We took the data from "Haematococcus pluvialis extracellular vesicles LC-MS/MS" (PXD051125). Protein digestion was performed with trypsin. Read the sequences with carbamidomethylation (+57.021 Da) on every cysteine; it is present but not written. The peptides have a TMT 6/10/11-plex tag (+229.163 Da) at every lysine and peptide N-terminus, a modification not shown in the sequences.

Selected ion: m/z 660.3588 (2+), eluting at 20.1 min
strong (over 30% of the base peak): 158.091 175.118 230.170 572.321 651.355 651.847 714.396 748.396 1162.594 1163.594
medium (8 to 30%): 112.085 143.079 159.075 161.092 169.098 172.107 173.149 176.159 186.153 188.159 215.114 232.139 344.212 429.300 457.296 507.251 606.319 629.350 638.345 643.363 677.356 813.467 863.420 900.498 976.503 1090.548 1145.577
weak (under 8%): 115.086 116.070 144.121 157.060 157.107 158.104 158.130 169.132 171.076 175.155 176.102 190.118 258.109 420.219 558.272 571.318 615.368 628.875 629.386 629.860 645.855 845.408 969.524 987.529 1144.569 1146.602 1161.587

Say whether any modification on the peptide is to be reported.
None to report.

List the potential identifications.
NLDAAVSSTGR (confident)

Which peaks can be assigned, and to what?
{"175.118": "y1+", "232.139": "y2+", "420.219": "y4+", "507.251": "y5+", "606.319": "y6+", "677.356": "y7+", "748.396": "y8+", "863.420": "y9+", "976.503": "y10+", "344.212": "b1+", "457.296": "b2+", "572.321": "b3+", "643.363": "b4+", "714.396": "b5+", "813.467": "b6+", "900.498": "b7+", "987.529": "b8+", "157.107": "y1-H2O+", "158.091": "y1-NH3+", "215.114": "y2-NH3+", "845.408": "y9-H2O+", "969.524": "b8-H2O+", "429.300": "a2+", "615.368": "a4+", "651.355": "parent-H2O++", "651.847": "parent-NH3++", "159.075": "internal TG", "258.109": "internal DAA", "112.085": "imm R-NH3", "230.170": "tag ion"}

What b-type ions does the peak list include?
b1, b2, b3, b4, b5, b6, b7 and b8.

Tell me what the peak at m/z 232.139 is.
Ion: y2+. m/z: 232.139. Corresponds to the last 2 residues (GR), charge 1+.